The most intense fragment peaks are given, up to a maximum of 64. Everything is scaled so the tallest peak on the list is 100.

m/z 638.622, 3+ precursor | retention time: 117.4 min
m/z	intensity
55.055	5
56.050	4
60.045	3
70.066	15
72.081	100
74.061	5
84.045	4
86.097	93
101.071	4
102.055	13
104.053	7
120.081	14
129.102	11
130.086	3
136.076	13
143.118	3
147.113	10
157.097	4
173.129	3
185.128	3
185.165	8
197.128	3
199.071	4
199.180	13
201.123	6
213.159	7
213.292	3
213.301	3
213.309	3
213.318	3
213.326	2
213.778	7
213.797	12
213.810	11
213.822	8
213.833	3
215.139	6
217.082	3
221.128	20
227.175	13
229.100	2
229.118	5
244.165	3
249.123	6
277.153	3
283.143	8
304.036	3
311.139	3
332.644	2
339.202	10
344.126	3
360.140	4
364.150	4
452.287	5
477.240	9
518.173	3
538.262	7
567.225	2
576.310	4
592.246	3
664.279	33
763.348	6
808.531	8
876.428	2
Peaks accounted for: {"y1": 147.11, "y1^2": 74.06, "y4": 567.23, "y5": 664.28, "y5^2": 332.64, "y6": 763.35, "y7": 876.43, "b2": 249.12, "b3": 364.15, "b5": 592.25, "y1-H2O": 129.10, "y1-NH3": 130.09, "a2": 221.13, "internal VL-CO": 185.17, "internal VP": 197.13, "internal SE-H2O": 199.07, "internal EV-CO": 201.12, "internal VL": 213.16, "internal SE": 217.08, "internal PM": 229.10, "internal EV": 229.12, "internal DPM": 344.13, "internal PMM": 360.14, "internal PC(+57.02)ME": 518.17, "immonium S": 60.05, "immonium P": 70.07, "immonium V": 72.08, "immonium E-H2O": 84.05, "immonium L/I": 86.10, "immonium E": 102.06, "immonium M": 104.05, "immonium F": 120.08}
Candidate peptides:
1. TFDPMMSEVLVPC(+57.02)MEK: 99%
Molecular formula: C82H132N18O26S4
Monoisotopic mass: 1912.8443 Da
Matched intensity: 68%
Backbone bonds with an ion: 8 of 15
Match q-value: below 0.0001
Protein's organism: Cryptococcus neoformans
Neutral mass: 1912.844 Da

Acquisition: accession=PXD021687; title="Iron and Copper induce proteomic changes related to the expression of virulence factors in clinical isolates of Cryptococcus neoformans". This sample is of Cryptococcus neoformans VNI origin. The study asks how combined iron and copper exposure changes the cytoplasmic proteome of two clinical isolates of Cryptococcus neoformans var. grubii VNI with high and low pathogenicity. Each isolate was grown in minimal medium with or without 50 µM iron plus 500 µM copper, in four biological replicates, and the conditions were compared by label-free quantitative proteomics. Sample conditions: strain: clinical isolate 2807 (VNI); material: cytoplasmic protein extract of yeast cells; medium: minimal medium. Protease used: trypsin. Note that the instrument was Q Exactive HF.